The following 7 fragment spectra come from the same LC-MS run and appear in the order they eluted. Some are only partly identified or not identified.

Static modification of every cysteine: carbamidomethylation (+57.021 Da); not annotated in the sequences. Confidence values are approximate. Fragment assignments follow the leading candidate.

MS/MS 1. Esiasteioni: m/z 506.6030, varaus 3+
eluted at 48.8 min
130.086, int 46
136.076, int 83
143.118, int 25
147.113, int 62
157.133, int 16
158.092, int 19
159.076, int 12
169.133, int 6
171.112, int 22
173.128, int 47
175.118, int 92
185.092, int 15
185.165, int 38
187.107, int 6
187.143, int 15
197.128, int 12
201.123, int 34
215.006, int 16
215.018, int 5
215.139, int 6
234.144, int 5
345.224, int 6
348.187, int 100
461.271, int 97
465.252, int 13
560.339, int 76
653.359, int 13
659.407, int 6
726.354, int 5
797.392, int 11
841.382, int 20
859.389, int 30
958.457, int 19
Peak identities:
147.113: y1
234.144: y2
348.187: y4
461.271: y5
560.339: y6
659.407: y7
653.359: y12^2
859.389: b7
958.457: b8
130.086: y1-NH3
841.382: b7-H2O
185.092: a2
143.118: LG-CO internal
171.112: LG internal
173.128: TV-CO internal
201.123: TV internal
136.076: Y immonium
Interpretation: DPERPYTVVLGGSK
Est. probability: 0.99
Other possibilities: none found
PTMs: none | Calculated monoisotopic mass: 1516.7886 Da | Termini: one end was not made by the enzyme

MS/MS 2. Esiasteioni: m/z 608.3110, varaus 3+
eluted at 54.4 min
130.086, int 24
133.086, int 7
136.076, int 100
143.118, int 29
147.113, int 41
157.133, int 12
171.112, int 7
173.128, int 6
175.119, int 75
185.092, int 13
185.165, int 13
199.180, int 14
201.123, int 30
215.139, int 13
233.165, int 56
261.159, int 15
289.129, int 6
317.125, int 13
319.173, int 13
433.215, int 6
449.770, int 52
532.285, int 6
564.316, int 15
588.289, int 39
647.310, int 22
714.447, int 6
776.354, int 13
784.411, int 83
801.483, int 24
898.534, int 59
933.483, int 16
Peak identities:
175.119: y1
319.173: y3
433.215: y4
532.285: y5
647.310: y6
776.354: y7
933.483: b9
Interpretation: STSLRM[Oxidation]LAGLEDVNSGR at M+1
Est. probability: 0.90
Other possibilities: none found
PTMs: oxidation on M6 | Calculated monoisotopic mass: 1820.9051 Da

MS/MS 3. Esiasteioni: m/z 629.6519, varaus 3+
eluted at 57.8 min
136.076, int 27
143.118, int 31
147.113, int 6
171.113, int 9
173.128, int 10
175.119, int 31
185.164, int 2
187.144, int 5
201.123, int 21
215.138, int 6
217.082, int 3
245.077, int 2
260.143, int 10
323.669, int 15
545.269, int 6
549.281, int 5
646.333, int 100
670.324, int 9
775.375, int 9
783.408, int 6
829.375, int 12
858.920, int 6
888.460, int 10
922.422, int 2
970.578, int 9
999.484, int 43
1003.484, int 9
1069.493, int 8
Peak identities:
175.119: y1
549.281: y4
646.333: y5
323.669: y5^2
775.375: y6
888.460: y7
1003.484: y8
858.920: y15^2
171.113: b2
999.484: b10
143.118: a2
173.128: IS-CO internal
187.144: IT-CO internal
201.123: IS internal
215.138: IT internal
Interpretation: GLGGRENISDLEPCITR
Est. probability: 0.90
Other possibilities: none found
PTMs: only the fixed ones | Calculated monoisotopic mass: 1885.9316 Da | Termini: one end was not made by the enzyme

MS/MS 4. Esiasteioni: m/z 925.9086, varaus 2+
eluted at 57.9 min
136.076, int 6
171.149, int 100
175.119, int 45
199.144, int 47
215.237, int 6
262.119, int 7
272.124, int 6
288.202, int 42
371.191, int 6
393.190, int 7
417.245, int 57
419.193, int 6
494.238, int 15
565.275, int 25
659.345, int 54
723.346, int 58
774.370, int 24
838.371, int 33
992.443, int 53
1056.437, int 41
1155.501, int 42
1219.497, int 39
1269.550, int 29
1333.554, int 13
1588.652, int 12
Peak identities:
175.119: y1
393.190: y3
494.238: y4
565.275: y5
723.346: y7
838.371: y8
1056.437: y9
1219.497: y10
1333.554: y11
199.144: b2
371.191: b4
659.345: y7-CH4SO
774.370: y8-CH4SO
992.443: y9-CH4SO
1155.501: y10-CH4SO
1269.550: y11-CH4SO
171.149: a2
262.119: FN internal
272.124: VGD internal
419.193: VGDF internal
136.076: Y immonium
Interpretation: VVGDFNYW[Dioxidation]DGTATAM[Oxidation]R
Est. probability: 0.90
Other possibilities: none found
PTMs: dioxidation on W8 and oxidation on M15 | Calculated monoisotopic mass: 1849.7941 Da

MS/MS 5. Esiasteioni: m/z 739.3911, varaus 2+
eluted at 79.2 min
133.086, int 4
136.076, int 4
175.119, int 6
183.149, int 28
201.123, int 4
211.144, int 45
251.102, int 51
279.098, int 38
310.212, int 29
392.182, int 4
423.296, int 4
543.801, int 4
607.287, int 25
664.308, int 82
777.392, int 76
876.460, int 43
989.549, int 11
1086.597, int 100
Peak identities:
175.119: y1
607.287: y5
664.308: y6
777.392: y7
876.460: y8
989.549: y9
1086.597: y10
543.801: y10^2
279.098: b2
392.182: b3
251.102: a2
183.149: LP-CO internal
211.144: LP internal
310.212: PLV internal
423.296: LPLV internal
136.076: Y immonium
Interpretation: DYLPLVLGPTAM[Dioxidation]R
Est. probability: 0.85
Other possibilities: none found
PTMs: dioxidation on M12 | Calculated monoisotopic mass: 1476.7647 Da

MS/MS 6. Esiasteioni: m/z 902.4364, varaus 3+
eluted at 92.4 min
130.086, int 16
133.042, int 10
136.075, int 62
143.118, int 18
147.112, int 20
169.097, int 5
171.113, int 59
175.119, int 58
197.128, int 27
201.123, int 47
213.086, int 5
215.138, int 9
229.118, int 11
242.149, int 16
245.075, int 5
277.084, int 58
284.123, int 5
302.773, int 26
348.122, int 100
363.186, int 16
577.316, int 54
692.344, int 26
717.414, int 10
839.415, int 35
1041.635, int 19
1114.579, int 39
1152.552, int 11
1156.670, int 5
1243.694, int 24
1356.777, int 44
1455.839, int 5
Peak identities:
147.112: y1
363.186: y3
577.316: y5
692.344: y6
839.415: y7
1114.579: y9
171.113: b2
242.149: b3
130.086: y1-NH3
143.118: a2
133.042: C(cam) immonium
Interpretation: LGACN[Deamidated]DTLQQLM[Oxidation]EVFKFDTISEK at M+1
Est. probability: 0.50
Other possibilities: LGACNDTLQQLM[Oxidation]EVFKFDTISEK at M+2 (confidence 0.15); LGACNDTLQ[Deamidated]QLM[Oxidation]EVFKFDTISEK at M+1 (confidence 0.15); LGACNDTLQQ[Deamidated]LM[Oxidation]EVFKFDTISEK at M+1 (confidence 0.10)
The extra dalton could be deamidation or an isotope peak.

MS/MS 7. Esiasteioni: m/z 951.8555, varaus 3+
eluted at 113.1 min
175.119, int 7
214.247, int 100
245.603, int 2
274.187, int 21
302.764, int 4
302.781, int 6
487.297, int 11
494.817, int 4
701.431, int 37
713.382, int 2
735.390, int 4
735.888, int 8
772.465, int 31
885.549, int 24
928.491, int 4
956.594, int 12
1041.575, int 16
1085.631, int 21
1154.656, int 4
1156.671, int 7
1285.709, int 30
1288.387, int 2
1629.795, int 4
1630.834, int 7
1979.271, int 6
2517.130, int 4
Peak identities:
175.119: y1
487.297: y4
701.431: y6
772.465: y7
885.549: y8
956.594: y9
1085.631: y10
1156.671: y11
1285.709: y12
Interpretation: VMQ[Deamidated]TGKPLAIIAEDVEAEALATLVVNR at M+1
Est. probability: 0.45
Other possibilities: VMQTGKPLAIIAEDVEAEALATLVVNR at M+2 (confidence 0.40)
The extra dalton could be deamidation or an isotope peak.

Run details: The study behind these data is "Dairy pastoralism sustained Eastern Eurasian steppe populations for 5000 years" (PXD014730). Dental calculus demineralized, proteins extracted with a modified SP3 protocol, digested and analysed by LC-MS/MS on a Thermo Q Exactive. The sample: organism: Homo sapiens (ancient); material: dental calculus; extract: demineralized, SP3 protein extraction. The peptides result from digestion with trypsin. MS instrument: Q Exactive.